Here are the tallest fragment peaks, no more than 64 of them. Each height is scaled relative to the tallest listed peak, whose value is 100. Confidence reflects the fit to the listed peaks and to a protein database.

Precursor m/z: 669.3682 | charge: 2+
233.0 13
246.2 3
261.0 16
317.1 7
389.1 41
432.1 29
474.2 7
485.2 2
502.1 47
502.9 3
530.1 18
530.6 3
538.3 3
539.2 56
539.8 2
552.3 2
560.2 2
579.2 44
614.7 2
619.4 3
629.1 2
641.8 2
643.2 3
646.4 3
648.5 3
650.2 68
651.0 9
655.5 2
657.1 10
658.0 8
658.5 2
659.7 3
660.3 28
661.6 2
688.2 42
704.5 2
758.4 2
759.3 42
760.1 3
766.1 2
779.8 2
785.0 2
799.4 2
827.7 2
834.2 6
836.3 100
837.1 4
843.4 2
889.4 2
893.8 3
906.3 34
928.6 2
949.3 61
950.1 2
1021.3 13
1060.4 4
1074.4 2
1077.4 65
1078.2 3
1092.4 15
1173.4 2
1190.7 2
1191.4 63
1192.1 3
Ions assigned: 246.2 (y2 +VK) | 317.1 (y3 +A) | 432.1 (y4 +D) | 579.2 (y5 +F) | 650.2 (y6 +A) | 836.3 (y7 +W) | 949.3 (y8 +L) | 1077.4 (y9 +Q) | 539.2 (y9²⁺) | 1190.7 (y10 +I) | 261.0 (b2 +FI) | 389.1 (b3 +Q) | 502.1 (b4 +L) | 688.2 (b5 +W) | 759.3 (b6 +A) | 906.3 (b7 +F) | 1021.3 (b8 +D) | 1092.4 (b9 +A) | 1191.4 (b10 +V) | 1060.4 (y9-NH3) | 530.1 (y9-H2O²⁺) | 485.2 (b4-NH3) | 889.4 (b7-NH3) | 1074.4 (b9-H2O) | 233.0 (a2) | 474.2 (a4) | 660.3 (precursor-H2O²⁺) | 651.0 (y6 M+1) | 760.1 (b6 M+1)
Peptide: FIQLWAFDAVK, probability 0.99
Molecular formula: C67H96N14O15; Precursor mass error: +2.9 ppm; Protein match: Protein AMBP (AMBP, P02760); Observed mass: 1336.722 Da; Specificity: one end was not made by the enzyme; Residues whose order the peaks leave open: none

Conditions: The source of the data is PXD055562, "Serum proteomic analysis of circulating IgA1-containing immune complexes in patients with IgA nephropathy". This one is from Homo sapiens. Proteolytic enzyme: trypsin. Data were collected on LTQ Orbitrap Velos. Expect fragment mass errors of up to 0.5 m/z.